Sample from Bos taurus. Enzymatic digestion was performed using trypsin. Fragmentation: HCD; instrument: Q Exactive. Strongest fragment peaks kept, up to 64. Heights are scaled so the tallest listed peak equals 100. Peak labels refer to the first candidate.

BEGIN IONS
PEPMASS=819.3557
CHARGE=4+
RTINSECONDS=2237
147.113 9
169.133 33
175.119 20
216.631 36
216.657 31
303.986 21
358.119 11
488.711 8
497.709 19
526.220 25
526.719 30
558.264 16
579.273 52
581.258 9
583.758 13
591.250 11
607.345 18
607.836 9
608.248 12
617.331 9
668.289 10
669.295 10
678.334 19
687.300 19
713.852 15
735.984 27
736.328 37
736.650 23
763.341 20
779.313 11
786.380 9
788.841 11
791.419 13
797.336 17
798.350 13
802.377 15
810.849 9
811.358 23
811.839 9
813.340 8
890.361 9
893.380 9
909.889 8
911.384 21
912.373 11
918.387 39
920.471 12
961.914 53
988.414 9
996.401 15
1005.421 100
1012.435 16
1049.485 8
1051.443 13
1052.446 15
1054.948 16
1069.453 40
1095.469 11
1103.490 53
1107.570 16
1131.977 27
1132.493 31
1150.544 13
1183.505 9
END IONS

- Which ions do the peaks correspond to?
  147.113 y1, 497.709 b10-H2O^2+, 526.220 b11-H2O^2+, 526.719 b11-NH3^2+, 579.273 y6, 581.258 b6, 583.758 b12^2+, 668.289 b7, 678.334 y7, 735.984 y21^3+, 788.841 y14^2+, 791.419 y8, 797.336 b8, 893.380 b9-H2O, 909.889 y17-NH3^2+, 911.384 b9, 918.387 y17^2+, 920.471 y9, 961.914 y18^2+, 996.401 y19-H2O^2+, 1005.421 y19^2+, 1012.435 b10, 1051.443 b11-H2O, 1052.446 b11-NH3, 1054.948 y20^2+, 1069.453 b11, 1103.490 y21^2+, 1131.977 y22^2+, 1150.544 y11

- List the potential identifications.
  GLHSEGSENTGPVSSGSDC[Carbamidomethyl]HETEELVGSNSSK [secure, 99%]

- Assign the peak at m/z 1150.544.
  The ion y11 gives the peak at m/z 1150.544; it corresponds to the last 11 residues (TEELVGSNSSK), charge 1+.